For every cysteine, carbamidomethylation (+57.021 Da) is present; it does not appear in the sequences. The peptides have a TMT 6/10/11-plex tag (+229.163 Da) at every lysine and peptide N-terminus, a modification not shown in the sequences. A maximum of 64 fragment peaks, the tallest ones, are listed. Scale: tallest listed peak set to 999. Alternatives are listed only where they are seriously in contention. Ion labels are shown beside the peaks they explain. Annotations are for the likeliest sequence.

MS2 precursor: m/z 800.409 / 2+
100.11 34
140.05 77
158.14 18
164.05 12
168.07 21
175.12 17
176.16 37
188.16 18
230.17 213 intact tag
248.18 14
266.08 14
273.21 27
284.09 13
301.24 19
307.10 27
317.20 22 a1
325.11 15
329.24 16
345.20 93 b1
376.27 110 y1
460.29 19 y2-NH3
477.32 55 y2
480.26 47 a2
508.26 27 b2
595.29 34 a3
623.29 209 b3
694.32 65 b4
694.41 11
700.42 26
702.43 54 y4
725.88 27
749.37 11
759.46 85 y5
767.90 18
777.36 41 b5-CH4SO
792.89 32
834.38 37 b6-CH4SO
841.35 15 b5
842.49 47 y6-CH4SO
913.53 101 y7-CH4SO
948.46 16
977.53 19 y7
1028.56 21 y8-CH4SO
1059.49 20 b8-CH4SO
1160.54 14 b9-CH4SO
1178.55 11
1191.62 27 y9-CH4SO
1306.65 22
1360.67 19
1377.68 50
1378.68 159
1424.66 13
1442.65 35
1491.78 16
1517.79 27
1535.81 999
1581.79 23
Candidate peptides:
#1 DYDAM[Oxidation]GPQTK [99%]
Formula: C63[13C]8H112N14[15N]2O23S
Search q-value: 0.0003
Protein: RuvB-like helicase (NEMVEDRAFT_v1g243663, A7S8Z2)
Residues: 338-347
Taxon: Nematostella vectensis
Neutral mass: 1598.803 Da
Residues the ladder does not order: P7-Q8

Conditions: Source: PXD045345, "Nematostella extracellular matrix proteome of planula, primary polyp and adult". Sample source (organism): Nematostella vectensis. Sample details: material: decellularized mesoglea (extracellular matrix). Protease used: trypsin. Mass spectrometer: Q Exactive.